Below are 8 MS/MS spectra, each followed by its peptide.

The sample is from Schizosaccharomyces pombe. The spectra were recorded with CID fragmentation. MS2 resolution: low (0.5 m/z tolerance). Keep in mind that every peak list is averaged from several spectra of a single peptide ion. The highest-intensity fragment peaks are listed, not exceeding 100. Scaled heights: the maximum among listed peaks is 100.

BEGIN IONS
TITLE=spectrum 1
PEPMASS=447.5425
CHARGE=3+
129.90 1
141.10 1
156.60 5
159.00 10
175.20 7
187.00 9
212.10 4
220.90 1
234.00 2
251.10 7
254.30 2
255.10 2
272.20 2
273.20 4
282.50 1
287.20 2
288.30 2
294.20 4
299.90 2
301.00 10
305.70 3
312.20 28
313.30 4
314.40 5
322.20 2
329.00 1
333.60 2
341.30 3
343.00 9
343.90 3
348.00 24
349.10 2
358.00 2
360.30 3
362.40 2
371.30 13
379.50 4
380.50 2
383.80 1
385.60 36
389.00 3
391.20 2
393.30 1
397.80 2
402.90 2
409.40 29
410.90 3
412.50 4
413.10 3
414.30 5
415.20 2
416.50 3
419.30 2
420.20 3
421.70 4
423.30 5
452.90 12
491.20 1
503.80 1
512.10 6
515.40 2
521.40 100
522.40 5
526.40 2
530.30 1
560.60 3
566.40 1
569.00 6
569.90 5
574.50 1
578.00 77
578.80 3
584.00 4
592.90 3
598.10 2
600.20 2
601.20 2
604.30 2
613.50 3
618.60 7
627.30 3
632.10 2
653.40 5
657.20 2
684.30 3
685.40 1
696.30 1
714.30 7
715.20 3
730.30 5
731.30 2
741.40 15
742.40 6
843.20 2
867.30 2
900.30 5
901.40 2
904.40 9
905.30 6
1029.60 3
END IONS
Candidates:
- DAIHYGGWEHR	0.99
Ions assigned:
y(8)^2 521.40
y(9)^2 578.00
y(9)^3 385.60
y(10)^3 409.40
y(2) 312.20
y(8)^3 348.00
y(6) 741.40
y(6)^2 371.30
y(7)^2 452.90
b(5)^2 301.00
imm(W) 159.00
y(7) 904.40
b(2) 187.00
y(5)^2 343.00
y(1) 175.20
b(7) 714.30
y(7)+i 905.30
y(6)+i 742.40
y(2)-H2O 294.20
y(10)^2 613.50
y(4) 627.30
y(5) 684.30
b(7)+i 715.20
a(3) 272.20
b(5) 600.20
y(5)+i 685.40

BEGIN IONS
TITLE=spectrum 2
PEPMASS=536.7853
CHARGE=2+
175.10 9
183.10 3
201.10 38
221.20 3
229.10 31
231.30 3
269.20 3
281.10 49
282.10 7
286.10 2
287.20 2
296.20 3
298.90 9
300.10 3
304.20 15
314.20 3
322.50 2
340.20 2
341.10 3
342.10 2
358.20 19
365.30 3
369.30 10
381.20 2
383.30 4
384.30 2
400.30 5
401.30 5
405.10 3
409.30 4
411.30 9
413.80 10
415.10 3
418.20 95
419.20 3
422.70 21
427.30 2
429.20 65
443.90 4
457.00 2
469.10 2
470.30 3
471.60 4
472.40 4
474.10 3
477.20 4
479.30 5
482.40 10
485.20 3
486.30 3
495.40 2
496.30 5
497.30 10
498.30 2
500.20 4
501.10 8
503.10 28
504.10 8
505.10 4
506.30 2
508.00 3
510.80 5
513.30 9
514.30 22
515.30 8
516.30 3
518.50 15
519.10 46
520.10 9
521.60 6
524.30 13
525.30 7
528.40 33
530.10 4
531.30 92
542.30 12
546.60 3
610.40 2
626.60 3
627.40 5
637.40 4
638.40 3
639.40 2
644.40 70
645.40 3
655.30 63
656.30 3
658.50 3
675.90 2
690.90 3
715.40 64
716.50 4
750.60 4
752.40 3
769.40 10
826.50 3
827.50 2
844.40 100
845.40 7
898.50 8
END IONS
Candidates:
- DIEAIINER	0.99
Ions assigned:
y(7) 844.40
y(3) 418.20
y(4) 531.30
y(5) 644.40
b(4) 429.20
y(6) 715.40
b(6) 655.30
a(2) 201.10
b(2) 229.10
y(4)-NH3 or a(5) 514.30
y(7)^2 422.70
b(3) 358.20
y(2) 304.20
b(5)-H2O 524.30
b(5) 542.30
y(7)-H2O^2 413.80
b(7) 769.40
y(4)-H2O 513.30
y(1) 175.10
b(8) 898.50
y(7)+i 845.40
y(6)+i 716.50
b(6)-H2O 637.40
b(6)+i 656.30
y(5)+i 645.40
y(3)+i 419.20
b(7)-NH3 752.40
b(3)-H2O 340.20
y(2)-H2O 286.10

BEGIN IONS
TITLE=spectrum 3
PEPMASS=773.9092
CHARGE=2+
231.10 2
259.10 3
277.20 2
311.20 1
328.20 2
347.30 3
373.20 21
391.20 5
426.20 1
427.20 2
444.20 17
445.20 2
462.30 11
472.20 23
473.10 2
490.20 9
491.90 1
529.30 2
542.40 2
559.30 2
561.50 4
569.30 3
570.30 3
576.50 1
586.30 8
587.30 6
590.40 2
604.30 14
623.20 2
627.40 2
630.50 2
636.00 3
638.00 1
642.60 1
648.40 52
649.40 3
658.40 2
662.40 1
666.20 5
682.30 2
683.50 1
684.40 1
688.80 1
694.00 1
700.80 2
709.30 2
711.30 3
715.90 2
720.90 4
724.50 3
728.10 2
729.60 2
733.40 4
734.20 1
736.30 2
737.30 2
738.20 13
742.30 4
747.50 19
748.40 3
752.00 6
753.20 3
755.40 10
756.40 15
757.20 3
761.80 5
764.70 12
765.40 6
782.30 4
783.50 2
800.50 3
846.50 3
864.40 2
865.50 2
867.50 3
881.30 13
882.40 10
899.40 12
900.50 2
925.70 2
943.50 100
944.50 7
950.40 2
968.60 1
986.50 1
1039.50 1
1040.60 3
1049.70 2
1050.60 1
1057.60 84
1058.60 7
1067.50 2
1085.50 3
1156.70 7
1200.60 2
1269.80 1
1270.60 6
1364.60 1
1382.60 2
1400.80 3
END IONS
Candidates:
- EFNVNPVVSVDSLK	0.99
Ions assigned:
y(9) 943.50
y(10) 1057.60
y(6) 648.40
b(4)-H2O 472.20
b(3)-H2O 373.20
y(7) 747.50
y(4)-H2O 444.20
b(5) 604.30
b(8) 899.40
precursor-H2O^2 764.70
y(4) 462.30
b(4) 490.20
b(5)-H2O 586.30
y(11) 1156.70
y(9)+i 944.50
y(10)+i 1058.60
b(12)-NH3 1270.60
b(3) 391.20
y(12)^2 636.00
y(7)+i 748.40
y(8) 846.50
b(10) 1085.50
b(2)-H2O 259.10
b(7) 800.50
y(3) 347.30
y(6)+i 649.40
y(10)-NH3 1040.60
b(11) 1200.60
b(8)+i 900.50
b(4)-H2O+i 473.10

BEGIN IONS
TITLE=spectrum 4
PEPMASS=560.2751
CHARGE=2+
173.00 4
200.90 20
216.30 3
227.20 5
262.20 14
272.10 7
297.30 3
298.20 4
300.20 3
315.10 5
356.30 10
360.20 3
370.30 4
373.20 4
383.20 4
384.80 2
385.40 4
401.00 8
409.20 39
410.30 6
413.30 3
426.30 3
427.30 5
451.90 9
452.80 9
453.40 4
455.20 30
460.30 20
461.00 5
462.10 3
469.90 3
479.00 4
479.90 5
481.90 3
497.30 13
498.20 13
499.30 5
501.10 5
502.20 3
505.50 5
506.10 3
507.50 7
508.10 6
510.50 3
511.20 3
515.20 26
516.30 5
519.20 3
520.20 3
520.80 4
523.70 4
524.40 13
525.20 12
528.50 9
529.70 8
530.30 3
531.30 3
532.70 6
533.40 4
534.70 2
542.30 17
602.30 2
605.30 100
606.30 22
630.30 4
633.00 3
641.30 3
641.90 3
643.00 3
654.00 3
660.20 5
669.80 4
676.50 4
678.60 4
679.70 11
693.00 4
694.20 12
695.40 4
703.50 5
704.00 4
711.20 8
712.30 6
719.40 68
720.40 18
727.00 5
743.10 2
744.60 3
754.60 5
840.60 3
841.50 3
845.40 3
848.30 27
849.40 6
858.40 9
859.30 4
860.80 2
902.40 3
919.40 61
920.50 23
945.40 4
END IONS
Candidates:
- AEAENPVFSR	0.99
Ions assigned:
y(5) 605.30
y(6) 719.40
y(8) 919.40
y(3) 409.20
y(7) 848.30
b(5) 515.20
y(8)+i 920.50
y(5)+i 606.30
y(8)^2 460.30
y(6)+i 720.40
y(2) 262.20
b(7)-NH3 694.20
b(8) 858.40
b(7) 711.20
b(3) 272.10
y(3)+i 410.30
y(7)+i 849.40
b(5)+i 516.30
b(8)+i 859.30
b(4)-H2O 383.20
a(4) 373.20
b(9) 945.40
y(8)-NH3 902.40

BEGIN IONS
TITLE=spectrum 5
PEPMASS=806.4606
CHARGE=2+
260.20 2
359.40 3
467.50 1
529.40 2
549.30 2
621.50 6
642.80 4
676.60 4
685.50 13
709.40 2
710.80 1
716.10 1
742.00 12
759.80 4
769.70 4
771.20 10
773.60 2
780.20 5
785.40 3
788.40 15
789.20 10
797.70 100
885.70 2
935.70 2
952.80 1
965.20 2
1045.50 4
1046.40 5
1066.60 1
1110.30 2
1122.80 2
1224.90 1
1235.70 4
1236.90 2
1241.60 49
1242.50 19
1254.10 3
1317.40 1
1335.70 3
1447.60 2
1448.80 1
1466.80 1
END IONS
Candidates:
- ELKPVC[+57.0215]NELGIVLK	0.99
Ions assigned:
precursor-H2O^2 797.70
y(11) 1241.60
y(11)+i 1242.50
y(12)^2 685.50
y(13)^2 742.00
y(7) 771.20
y(11)^2 621.50
b(11)-H2O 1235.70
y(9) 1045.50
y(12)-H2O^2 676.60
y(3) 359.40
b(12)-NH3 1335.70
y(5) 529.40
b(5)-H2O 549.30
y(8) 885.70
y(2) 260.20
b(6)-H2O 709.40

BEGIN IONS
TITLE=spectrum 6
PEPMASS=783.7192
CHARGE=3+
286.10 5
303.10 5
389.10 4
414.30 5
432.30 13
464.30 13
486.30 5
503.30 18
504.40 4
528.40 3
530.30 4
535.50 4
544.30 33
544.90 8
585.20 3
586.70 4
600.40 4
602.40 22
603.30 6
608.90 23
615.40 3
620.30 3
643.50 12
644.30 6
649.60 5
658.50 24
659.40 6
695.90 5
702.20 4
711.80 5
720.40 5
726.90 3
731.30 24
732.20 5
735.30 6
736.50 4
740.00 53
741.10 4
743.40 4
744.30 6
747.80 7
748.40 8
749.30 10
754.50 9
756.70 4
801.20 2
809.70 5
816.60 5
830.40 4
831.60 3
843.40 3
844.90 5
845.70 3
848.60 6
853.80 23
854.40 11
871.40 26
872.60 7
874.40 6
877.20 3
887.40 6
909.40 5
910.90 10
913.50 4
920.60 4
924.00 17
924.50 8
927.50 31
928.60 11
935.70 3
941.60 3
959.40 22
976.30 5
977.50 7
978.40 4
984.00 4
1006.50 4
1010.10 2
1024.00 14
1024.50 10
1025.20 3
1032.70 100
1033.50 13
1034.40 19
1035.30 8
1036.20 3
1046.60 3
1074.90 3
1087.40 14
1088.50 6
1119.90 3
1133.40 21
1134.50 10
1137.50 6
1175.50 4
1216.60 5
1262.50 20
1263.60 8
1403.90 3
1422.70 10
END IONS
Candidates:
- DGLPFIEVYVEC[+57.0215]PVEVAEQR	0.99
Ions assigned:
y(17)^2 1032.70
y(12)^2 740.00
y(9)^2 544.30
y(8) 927.50
b(8) 871.40
y(11)^2 658.50
y(6) 731.30
y(10)^2 608.90
y(14)^2 853.80
b(17)^2 959.40
y(5) 602.40
b(10) 1133.40
b(11) 1262.50
b(9) 1034.40
y(4) 503.30
b(16)^2 924.00
y(9) 1087.40
y(3) 432.30
y(8)^2 464.30
b(6) 643.50
y(8)+i 928.60
b(12) 1422.70
b(10)+i 1134.50
y(15)^2 910.90
b(7)-H2O 754.50
b(9)+i 1035.30
b(11)+i 1263.60
b(8)+i 872.60
y(5)+i 603.30
y(9)+i 1088.50
y(2) 303.10
y(6)+i 732.20
y(10) 1216.60
b(5) 530.30
y(16)^2 984.00
y(7) 830.40
y(4)+i 504.40
y(7)+i 831.60

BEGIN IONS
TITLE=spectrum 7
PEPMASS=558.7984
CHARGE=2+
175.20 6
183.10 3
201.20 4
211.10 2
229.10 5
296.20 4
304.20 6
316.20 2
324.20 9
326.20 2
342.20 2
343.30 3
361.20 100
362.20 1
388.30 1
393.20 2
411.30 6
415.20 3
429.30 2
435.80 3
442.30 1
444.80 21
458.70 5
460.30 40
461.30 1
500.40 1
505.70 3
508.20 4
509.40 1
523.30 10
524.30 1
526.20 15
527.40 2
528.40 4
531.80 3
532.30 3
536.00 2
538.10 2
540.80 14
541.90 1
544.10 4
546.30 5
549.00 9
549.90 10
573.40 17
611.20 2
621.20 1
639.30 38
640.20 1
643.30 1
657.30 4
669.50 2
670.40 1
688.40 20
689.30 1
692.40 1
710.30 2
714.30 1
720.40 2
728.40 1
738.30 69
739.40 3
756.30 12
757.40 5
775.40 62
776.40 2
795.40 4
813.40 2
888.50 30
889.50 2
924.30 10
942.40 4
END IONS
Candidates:
- EVISDLVGER	0.99
Ions assigned:
y(3) 361.20
y(7) 775.40
y(4) 460.30
b(6)-H2O 639.30
y(8) 888.50
y(8)^2 444.80
y(6) 688.40
y(5) 573.40
b(5)-H2O 526.20
b(7) 756.30
precursor-H2O^2 549.90
b(3)-H2O 324.20
b(4)-H2O 411.30
y(1) 175.20
y(2) 304.20
b(2) 229.10
b(8)-H2O 795.40
b(9) 942.40
b(6) 657.30
a(2) 201.20
b(3) 342.20
y(7)+i 776.40
b(2)-H2O 211.10
b(4) 429.30
b(8) 813.40
y(8)+i 889.50
b(6)-H2O+i 640.20
y(3)+i 362.20
y(6)+i 689.30
y(4)+i 461.30

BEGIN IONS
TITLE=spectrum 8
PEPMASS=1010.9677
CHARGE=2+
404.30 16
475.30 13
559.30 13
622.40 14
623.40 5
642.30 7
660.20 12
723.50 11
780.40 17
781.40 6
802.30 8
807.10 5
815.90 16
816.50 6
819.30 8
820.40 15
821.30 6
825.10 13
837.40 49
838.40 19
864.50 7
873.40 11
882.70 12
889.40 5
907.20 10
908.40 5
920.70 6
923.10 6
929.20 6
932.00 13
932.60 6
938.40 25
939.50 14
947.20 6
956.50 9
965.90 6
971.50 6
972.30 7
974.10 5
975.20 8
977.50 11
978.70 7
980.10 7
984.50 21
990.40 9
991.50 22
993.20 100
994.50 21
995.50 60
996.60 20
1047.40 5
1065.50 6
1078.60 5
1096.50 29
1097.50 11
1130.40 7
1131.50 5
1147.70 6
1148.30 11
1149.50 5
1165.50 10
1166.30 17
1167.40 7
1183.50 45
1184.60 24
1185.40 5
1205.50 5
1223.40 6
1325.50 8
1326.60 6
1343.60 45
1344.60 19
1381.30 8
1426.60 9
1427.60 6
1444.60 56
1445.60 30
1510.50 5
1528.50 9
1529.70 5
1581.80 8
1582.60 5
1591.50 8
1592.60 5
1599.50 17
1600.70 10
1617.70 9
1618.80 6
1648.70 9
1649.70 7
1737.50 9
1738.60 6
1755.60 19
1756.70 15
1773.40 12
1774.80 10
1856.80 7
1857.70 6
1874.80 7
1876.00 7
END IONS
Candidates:
- GTVDGFTC[+57.0215]STGTGGTFAGVTK	0.99
Ions assigned:
y(11) 995.50
y(15) 1444.60
y(9) 837.40
y(14) 1343.60
y(13) 1183.50
y(15)+i 1445.60
y(12) 1096.50
y(10) 938.40
y(13)+i 1184.60
y(11)+i 996.60
y(14)+i 1344.60
y(8) 780.40
y(17)-H2O^2 815.90
y(4) 404.30
y(9)-NH3 or b(8)-H2O 820.40
y(10)+i 939.50
y(6) 622.40
b(6)-H2O 559.30
y(17)^2 825.10
y(5) 475.30
y(19)^2 932.00
b(7)-H2O 660.20
y(18)^2 882.70
y(18)-H2O^2 873.40
y(11)-H2O 977.50
y(12)+i 1097.50
y(7) 723.50
y(13)-H2O 1165.50
b(9)-H2O 907.20
b(17) 1617.70
y(17) 1648.70
y(15)-H2O 1426.60
y(14)-H2O 1325.50
b(20)+i 1876.00
y(17)+i 1649.70
b(20)-H2O 1856.80
b(20) 1874.80
b(20)-H2O+i 1857.70
b(13)-H2O 1223.40
b(17)+i 1618.80
b(11)-H2O 1065.50
y(8)+i 781.40
y(12)-H2O 1078.60
y(6)+i 623.40